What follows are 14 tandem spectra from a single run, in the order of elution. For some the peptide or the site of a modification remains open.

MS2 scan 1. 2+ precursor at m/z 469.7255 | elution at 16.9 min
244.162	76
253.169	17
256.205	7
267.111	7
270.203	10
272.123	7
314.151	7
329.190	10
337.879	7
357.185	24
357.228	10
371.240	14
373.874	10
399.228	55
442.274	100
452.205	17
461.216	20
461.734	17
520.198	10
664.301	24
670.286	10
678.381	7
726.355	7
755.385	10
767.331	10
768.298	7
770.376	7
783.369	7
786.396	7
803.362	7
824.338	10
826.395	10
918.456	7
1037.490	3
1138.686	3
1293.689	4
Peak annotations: nothing assigned
Interpretation: no confident match
Neutral mass: 937.436 Da

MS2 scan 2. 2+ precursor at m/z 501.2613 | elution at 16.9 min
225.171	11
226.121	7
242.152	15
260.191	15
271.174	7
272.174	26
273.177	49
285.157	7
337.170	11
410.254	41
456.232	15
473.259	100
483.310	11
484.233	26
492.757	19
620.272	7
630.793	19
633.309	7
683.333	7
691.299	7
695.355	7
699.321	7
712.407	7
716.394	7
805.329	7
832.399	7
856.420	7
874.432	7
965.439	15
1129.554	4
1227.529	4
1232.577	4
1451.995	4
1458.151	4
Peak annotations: nothing assigned
Interpretation: no confident match
Neutral mass: 1000.508 Da

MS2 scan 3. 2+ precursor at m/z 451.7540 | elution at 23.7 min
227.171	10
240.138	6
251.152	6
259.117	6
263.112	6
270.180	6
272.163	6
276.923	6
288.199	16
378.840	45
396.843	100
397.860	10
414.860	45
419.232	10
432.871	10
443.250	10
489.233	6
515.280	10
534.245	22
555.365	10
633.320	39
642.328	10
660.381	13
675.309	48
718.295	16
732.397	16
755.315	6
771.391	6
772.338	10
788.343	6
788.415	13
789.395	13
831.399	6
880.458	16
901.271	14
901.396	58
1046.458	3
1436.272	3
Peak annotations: y5-NH3²⁺ = 259.12, b3 = 270.18, y4 = 419.23, y5 = 534.25, y6 = 633.32, y7 = 732.40, y8-H2O = 771.39, y8 = 789.40
Interpretation: LGVVDGNTK [fairly high, 90%]
PTMs: none; Chemical formula: C38H67N11O14; Precursor error: +7.3 ppm; Neutral mass: 901.493 Da

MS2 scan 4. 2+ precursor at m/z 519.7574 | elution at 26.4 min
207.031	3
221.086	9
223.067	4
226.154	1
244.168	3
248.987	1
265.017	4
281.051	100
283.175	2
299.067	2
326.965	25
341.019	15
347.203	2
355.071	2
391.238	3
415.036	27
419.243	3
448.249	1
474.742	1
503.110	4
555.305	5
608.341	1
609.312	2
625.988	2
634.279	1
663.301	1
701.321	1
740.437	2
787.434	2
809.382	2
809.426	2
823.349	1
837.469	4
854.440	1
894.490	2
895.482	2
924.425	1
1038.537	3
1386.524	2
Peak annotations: nothing assigned
Interpretation: unknown
Neutral mass: 1037.500 Da

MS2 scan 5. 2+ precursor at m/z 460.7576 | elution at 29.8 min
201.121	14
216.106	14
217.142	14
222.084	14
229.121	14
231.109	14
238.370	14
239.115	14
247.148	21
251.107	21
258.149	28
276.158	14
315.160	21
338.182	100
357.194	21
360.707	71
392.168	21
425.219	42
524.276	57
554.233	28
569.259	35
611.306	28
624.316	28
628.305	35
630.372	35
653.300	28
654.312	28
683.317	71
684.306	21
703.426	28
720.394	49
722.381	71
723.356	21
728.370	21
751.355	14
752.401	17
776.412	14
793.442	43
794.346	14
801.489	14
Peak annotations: nothing assigned
Interpretation: unidentified
Neutral mass: 919.501 Da

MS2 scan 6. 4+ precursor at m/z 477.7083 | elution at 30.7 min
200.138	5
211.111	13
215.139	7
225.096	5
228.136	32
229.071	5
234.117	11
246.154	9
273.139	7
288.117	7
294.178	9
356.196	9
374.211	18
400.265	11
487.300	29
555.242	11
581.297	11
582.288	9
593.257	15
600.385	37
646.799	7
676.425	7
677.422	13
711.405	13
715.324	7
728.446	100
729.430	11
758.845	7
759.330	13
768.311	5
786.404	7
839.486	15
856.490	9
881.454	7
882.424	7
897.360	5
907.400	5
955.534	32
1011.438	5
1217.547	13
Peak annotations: nothing assigned
Interpretation: unidentified
Neutral mass: 1906.804 Da

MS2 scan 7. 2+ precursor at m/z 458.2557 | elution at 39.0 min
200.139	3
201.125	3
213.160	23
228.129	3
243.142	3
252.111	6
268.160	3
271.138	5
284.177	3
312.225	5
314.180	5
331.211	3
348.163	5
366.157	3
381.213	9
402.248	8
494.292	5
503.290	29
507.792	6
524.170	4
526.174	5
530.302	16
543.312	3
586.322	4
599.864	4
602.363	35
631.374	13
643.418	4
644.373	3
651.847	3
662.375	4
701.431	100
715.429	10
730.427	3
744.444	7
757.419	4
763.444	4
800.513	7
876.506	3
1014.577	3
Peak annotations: nothing assigned
Interpretation: no confident match
Neutral mass: 914.497 Da

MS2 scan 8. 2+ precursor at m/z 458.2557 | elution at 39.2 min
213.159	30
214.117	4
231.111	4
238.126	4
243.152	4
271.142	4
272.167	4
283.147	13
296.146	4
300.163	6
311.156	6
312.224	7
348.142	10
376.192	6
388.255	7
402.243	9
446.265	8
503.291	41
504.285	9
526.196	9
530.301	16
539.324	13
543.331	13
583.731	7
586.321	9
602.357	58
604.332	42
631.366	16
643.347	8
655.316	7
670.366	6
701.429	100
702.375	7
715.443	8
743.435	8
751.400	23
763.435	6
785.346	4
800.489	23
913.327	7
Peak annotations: nothing assigned
Interpretation: none found
Neutral mass: 914.497 Da

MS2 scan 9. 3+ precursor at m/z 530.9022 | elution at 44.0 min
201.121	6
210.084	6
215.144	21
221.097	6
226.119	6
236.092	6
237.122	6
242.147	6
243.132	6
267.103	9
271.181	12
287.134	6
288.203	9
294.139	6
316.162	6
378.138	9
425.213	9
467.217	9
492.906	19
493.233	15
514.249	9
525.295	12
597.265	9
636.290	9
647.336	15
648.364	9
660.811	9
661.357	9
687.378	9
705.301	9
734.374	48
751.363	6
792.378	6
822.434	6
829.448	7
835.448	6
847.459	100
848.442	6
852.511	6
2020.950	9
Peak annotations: nothing assigned
Interpretation: not identified
Neutral mass: 1589.685 Da

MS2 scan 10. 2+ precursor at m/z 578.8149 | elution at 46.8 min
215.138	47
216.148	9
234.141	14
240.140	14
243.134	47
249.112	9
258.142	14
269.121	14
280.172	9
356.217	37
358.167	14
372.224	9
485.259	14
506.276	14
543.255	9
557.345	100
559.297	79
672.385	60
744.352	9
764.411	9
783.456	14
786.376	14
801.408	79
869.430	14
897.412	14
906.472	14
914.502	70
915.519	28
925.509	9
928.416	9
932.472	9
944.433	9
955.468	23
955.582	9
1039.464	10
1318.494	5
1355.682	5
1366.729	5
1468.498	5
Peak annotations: a2 = 215.14, b2 = 243.13, b3 = 356.22, y3-NH3 = 372.22, b4 = 485.26, y5 = 557.35, y7 = 801.41, y8 = 914.50
Interpretation: ELIEDPALTR [medium, 65%]
Neutral mass: 1155.615 Da

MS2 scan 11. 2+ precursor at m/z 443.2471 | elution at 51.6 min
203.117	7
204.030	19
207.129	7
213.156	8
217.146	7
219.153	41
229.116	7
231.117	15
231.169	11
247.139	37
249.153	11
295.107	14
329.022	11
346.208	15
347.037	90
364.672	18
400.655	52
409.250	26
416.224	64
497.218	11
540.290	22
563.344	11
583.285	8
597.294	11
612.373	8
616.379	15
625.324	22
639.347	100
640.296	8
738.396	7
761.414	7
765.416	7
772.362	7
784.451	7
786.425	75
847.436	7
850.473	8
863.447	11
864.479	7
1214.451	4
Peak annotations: a2 = 219.15, b2 = 247.14, b3 = 346.21, y3 = 409.25, y4 = 540.29, y5 = 639.35, y6 = 786.43
Interpretation: VFVMYVK [low, 60%]
Neutral mass: 884.480 Da

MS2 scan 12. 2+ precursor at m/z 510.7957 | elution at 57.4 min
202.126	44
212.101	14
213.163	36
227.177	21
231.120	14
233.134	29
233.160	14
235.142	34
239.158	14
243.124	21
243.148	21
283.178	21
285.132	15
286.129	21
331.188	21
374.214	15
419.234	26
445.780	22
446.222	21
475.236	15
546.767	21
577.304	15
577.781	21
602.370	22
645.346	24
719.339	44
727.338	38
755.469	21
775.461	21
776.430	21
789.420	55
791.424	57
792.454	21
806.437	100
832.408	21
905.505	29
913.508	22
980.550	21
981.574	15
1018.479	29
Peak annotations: nothing assigned
Interpretation: no confident match
Neutral mass: 1019.577 Da

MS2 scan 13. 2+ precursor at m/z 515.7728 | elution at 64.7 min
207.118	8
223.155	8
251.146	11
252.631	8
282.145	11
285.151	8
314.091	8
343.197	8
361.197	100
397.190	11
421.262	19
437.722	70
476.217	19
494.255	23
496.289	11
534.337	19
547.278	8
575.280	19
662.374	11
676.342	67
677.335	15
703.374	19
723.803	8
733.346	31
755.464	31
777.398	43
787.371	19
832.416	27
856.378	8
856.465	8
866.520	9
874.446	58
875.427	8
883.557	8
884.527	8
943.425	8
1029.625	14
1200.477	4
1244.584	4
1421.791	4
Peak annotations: nothing assigned
Interpretation: unassigned
Neutral mass: 1029.531 Da

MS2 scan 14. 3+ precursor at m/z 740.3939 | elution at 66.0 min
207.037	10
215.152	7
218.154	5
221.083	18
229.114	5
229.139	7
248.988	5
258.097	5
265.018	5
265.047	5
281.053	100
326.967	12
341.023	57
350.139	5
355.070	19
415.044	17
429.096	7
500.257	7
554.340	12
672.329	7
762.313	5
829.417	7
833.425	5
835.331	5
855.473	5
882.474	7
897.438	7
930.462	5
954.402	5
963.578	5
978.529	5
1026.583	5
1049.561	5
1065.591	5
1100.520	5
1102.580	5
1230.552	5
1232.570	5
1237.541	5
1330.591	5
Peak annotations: nothing assigned
Interpretation: none found
Neutral mass: 2218.160 Da

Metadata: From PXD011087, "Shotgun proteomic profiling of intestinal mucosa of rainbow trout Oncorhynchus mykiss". Source species: Oncorhynchus mykiss. Rainbow trout were bath-exposed to Yersinia ruckeri biotype 1 (CSF007-82) or biotype 2 (A7959-11), or mock-exposed to sterile broth, and the posterior intestinal mucosa was sampled to profile proteome changes. Pools of three fish form three biological replicates per group; these runs are the information-dependent acquisition runs at 3 days post exposure. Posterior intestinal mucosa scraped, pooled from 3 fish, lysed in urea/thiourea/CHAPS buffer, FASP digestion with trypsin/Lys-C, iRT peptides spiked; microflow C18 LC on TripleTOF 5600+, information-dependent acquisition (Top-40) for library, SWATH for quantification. Conditions of this sample: material: posterior intestinal mucosa; treatment: mock exposure (sterile tryptic soya broth); time: 3 days post exposure; extract: FASP tryptic digest. Protein digestion was performed with trypsin. Source instrument: TripleTOF 5600.